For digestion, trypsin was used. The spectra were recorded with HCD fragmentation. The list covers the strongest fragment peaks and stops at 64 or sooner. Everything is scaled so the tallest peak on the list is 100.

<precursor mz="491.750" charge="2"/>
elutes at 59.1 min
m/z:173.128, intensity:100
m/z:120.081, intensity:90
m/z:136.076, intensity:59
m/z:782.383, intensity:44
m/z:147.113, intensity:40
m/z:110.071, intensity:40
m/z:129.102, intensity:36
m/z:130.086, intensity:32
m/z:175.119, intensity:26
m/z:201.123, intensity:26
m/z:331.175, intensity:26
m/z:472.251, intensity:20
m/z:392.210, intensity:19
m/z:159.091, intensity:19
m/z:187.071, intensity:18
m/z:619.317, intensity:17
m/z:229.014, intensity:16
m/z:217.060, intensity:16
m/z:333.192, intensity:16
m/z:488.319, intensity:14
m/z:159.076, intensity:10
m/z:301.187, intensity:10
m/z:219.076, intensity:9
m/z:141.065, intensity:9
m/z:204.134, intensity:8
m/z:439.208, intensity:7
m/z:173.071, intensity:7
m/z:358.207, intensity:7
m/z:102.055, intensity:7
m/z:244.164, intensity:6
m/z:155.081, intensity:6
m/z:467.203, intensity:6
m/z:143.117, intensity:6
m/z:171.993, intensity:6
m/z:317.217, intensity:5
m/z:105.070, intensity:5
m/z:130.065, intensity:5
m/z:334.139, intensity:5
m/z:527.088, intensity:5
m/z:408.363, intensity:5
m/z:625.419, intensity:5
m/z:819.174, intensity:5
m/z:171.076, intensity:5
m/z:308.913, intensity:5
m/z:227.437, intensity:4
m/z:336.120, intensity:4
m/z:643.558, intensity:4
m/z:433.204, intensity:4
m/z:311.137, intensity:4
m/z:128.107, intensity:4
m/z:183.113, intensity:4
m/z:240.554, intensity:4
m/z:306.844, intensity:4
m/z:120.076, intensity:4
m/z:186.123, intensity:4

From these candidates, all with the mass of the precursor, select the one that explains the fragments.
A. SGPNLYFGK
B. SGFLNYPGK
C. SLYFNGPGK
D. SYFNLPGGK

Chosen: C (SLYFNGPGK). Matching b and y ions: 2 for A, 3 for B, 8 for C and 3 for D.

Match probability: 90%
Marked peaks:
147.113,y1
204.134,y2
301.187,y3
358.207,y4
472.251,y5
619.317,y6
782.383,y7
201.123,b2
129.102,y1-H2O
130.086,y1-NH3
186.123,y2-H2O
183.113,b2-H2O
173.128,a2
155.081,GP internal
311.137,YF internal
120.081,Imm-F
136.076,Imm-Y